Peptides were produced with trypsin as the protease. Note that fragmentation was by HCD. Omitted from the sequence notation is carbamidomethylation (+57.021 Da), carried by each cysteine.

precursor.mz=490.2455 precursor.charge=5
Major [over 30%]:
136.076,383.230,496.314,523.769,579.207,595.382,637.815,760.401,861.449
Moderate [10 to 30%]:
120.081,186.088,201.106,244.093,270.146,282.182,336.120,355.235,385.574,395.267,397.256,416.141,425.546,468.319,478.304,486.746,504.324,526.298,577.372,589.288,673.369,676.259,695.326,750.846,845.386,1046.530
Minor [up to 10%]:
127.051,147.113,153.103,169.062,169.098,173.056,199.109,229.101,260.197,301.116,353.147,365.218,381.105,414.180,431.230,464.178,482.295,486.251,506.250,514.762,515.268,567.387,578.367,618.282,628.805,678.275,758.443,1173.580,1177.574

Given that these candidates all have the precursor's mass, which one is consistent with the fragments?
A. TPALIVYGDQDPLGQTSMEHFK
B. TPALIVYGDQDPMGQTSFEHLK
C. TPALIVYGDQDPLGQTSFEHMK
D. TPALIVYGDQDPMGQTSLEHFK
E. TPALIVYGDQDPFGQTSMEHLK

Select B (TPALIVYGDQDPMGQTSFEHLK). Matched b and y ions by option: 15 for A, 24 for B, 15 for C, 21 for D and 18 for E.

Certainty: very high, 99%
Fragment ions: 120.081: immonium F; 136.076: immonium Y; 147.113: y1; 169.098: int PA; 173.056: int GD; 186.088: int GQ; 199.109: b2; 201.106: int PM-CO; 229.101: int PM; 244.093: int DQ; 260.197: y2; 270.146: b3; 282.182: int PAL; 301.116: int GDQ; 336.120: int YGD; 355.235: a4; 365.218: b4-H2O; 383.230: b4; 395.267: int PALI; 397.256: y3; 414.180: int FEH; 416.141: int GDQD; 425.546: y11 3+; 431.230: y7 2+; 464.178: int YGDQ; 468.319: a5; 478.304: b5-H2O; 486.251: y8-H2O 2+; 486.746: y8-NH3 2+; 496.314: b5; 514.762: y9-H2O 2+; 515.268: y9-H2O 2+ isotope; 523.769: y9 2+; 526.298: y4; 567.387: a6; 577.372: b6-H2O; 589.288: y10 2+; 595.382: b6; 618.282: y16 3+; 628.805: y11-H2O 2+; 637.815: y11 2+; 673.369: y5; 695.326: y12 2+; 750.846: y13-NH3 2+; 758.443: b7; 760.401: y6; 845.386: y15 2+; 861.449: y7; 1046.530: y9; 1173.580: b11; 1177.574: y10